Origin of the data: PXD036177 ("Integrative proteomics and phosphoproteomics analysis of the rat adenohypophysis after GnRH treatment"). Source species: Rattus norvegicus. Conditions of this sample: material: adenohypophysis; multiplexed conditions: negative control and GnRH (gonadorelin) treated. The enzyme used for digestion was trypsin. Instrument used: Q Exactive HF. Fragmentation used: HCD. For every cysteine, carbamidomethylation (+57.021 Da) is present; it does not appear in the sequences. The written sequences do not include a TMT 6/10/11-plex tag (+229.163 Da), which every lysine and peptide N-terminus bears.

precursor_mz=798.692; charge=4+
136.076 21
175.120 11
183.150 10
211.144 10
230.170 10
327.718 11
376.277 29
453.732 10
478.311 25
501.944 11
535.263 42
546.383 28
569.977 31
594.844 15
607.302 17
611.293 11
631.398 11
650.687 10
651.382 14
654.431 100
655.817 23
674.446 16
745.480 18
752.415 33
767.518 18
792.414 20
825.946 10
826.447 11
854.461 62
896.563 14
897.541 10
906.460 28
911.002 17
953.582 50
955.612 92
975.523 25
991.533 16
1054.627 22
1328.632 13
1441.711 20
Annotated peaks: 175.120 [y1], 183.150 [int(IP-CO)], 211.144 [int(IP)], 230.170 [tag ion], 327.718 [y6^2], 501.944 [b9^3], 569.977 [b11^3], 594.844 [b6^2], 650.687 [b13^3], 651.382 [b7^2], 654.431 [y6], 752.415 [b9^2], 767.518 [y7], 825.946 [b10^2], 826.447 [b10^2 M+1], 854.461 [b11^2], 896.563 [y8], 911.002 [b12^2], 953.582 [y9], 975.523 [b13^2], 1054.627 [y10]
Matches:
1. KTFSHELSDFGLESTTGEIPVVAIR | near certain
Calculated mass: 3190.7280 Da
Share of listed intensity explained: 52%
Bond coverage: 13 of 24
Source protein: Protein disulfide-isomerase A3 (Pdia3, P11598)
Location: 305-329
Protein's organism: Rattus norvegicus
Observed mass: 3190.739 Da